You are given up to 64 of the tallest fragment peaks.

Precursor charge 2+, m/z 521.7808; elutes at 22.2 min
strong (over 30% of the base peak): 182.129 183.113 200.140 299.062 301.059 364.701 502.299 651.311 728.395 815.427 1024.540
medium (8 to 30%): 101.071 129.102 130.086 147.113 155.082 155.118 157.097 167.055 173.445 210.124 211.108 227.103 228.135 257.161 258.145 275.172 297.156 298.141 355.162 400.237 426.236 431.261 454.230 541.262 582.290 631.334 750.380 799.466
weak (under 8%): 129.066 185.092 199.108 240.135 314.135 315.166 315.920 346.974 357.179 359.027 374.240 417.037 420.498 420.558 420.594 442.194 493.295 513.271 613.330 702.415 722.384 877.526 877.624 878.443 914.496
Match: QVSPEAGVQK
Reliability: 99%
Other contenders: none found
Modifications: none
Formula: C44H75N13O16
Calculated mass: 1041.5455 Da
Intensity explained: 66%
Bond coverage: 8 of 9
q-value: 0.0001
Organism: Homo sapiens
Observed mass: 1041.547 Da
Labelled peaks:
| m/z | ion |
|---|---|
| 101.071 | a1 |
| 129.066 | internal-AG |
| 129.102 | y1-H2O |
| 130.086 | y1-NH3 |
| 147.113 | y1 |
| 157.097 | internal-GV |
| 185.092 | internal-SP |
| 199.108 | internal-PE-CO |
| 200.140 | a2 |
| 210.124 | b2-H2O |
| 211.108 | b2-NH3 |
| 227.103 | internal-PE |
| 228.135 | b2 |
| 257.161 | y2-H2O |
| 258.145 | y2-NH3 |
| 275.172 | y2 |
| 297.156 | b3-H2O |
| 298.141 | b3-NH3 |
| 314.135 | internal-SPE |
| 315.166 | b3 |
| 355.162 | internal-PEAG |
| 357.179 | internal-EAGV |
| 364.701 | y7^2 |
| 374.240 | y3 |
| 431.261 | y4 |
| 454.230 | internal-PEAGV |
| 502.299 | y5 |
| 513.271 | precursor-NH3^2 |
| 541.262 | b5 |
| 582.290 | internal-PEAGVQ |
| 613.330 | y6-H2O |
| 651.311 | b7-H2O |
| 728.395 | y7 |
| 750.380 | b8-H2O |
| 815.427 | y8 |
| 878.443 | b9-H2O |
| 914.496 | y9 |

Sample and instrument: The biological material was derived from Homo sapiens. Digestion enzyme: none used. The measurements were made on Orbitrap Fusion.